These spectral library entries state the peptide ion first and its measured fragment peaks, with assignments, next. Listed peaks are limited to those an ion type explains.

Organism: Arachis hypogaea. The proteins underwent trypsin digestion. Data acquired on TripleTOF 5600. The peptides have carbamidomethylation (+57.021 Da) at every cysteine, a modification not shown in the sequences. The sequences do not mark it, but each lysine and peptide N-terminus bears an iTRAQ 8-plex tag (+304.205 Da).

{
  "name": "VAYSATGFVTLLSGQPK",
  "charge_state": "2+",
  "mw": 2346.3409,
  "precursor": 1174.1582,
  "peak_mz": [348.193, 404.278, 451.317, 475.323, 548.366, 638.387, 796.452, 820.480, 897.485, 933.583, 954.515, 1101.568, 1200.635, 1414.790],
  "abundance": [25, 100, 25, 25, 64, 43, 46, 28, 32, 25, 21, 18, 43, 21],
  "ann": ["internal FVT", "b1", "y1", "b2", "y2", "b3", "b5", "y5", "b6", "y6", "b7", "b8", "b9", "b11"]
}
Estimated probability: 99%

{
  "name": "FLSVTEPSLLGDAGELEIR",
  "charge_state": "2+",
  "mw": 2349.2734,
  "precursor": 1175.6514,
  "peak_mz": [175.118, 288.202, 305.211, 424.282, 452.275, 530.323, 537.364, 565.358, 634.386, 652.387, 716.387, 733.460, 751.466, 787.426, 852.499, 959.472, 963.540, 981.549, 1072.559, 1166.625, 1369.717, 1498.788, 2350.266],
  "abundance": [2, 3, 2, 2, 12, 2, 2, 7, 2, 3, 1, 1, 4, 12, 2, 2, 2, 10, 2, 2, 9, 2, 100],
  "ann": ["y1", "y2", "whole tag", "a1", "b1", "y4", "a2", "b2", "b3-H2O", "b3", "y6", "b4-H2O", "b4", "y7", "b5", "y9", "b6-H2O", "b6", "y10", "prec-H2O²⁺", "y13", "y14", "prec"]
}
Estimated probability: 99%

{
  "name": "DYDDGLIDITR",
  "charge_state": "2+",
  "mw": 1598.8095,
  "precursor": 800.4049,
  "peak_mz": [158.092, 175.119, 259.143, 276.164, 389.250, 420.234, 555.309, 617.372, 698.324, 787.458, 791.403, 813.356, 870.378, 902.492, 955.462, 983.462, 1017.513, 1180.578, 1211.568, 1599.817],
  "abundance": [2, 9, 2, 2, 14, 10, 2, 2, 6, 14, 3, 3, 3, 9, 2, 5, 4, 6, 5, 100],
  "ann": ["y1-NH3", "y1", "y2-NH3", "y2", "y3", "b1", "a2", "y5", "b3", "y7", "prec-H2O²⁺", "b4", "b5", "y8", "a6", "b6", "y9", "y10", "b8", "prec"]
}
Estimated probability: 99%